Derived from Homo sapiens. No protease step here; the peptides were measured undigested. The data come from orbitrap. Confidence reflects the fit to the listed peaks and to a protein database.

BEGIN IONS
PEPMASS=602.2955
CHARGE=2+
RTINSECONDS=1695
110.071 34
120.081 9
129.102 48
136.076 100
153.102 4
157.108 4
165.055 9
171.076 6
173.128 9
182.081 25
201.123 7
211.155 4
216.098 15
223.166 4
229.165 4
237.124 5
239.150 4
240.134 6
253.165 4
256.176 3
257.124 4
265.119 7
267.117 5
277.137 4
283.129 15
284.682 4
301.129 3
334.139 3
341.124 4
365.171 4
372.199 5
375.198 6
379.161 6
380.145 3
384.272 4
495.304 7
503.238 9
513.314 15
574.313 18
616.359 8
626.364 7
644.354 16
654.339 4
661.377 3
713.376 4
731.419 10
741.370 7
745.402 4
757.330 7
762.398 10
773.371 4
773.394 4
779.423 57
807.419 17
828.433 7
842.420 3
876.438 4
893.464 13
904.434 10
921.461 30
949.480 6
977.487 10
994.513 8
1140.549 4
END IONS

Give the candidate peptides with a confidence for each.
#1 RVKEMYNTY, very high, 99%

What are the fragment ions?
- immonium Y, 136.076
- y1, 182.081
- b2-NH3, 239.150
- b2, 256.176
- y2-H2O, 265.119
- y2, 283.129
- y3-H2O, 379.161
- y3-NH3, 380.145
- b3, 384.272
- b4-H2O, 495.304
- b4, 513.314
- a5, 616.359
- b5, 644.354
- a6, 779.423
- b6, 807.419
- a7, 893.464
- b7-NH3, 904.434
- b7, 921.461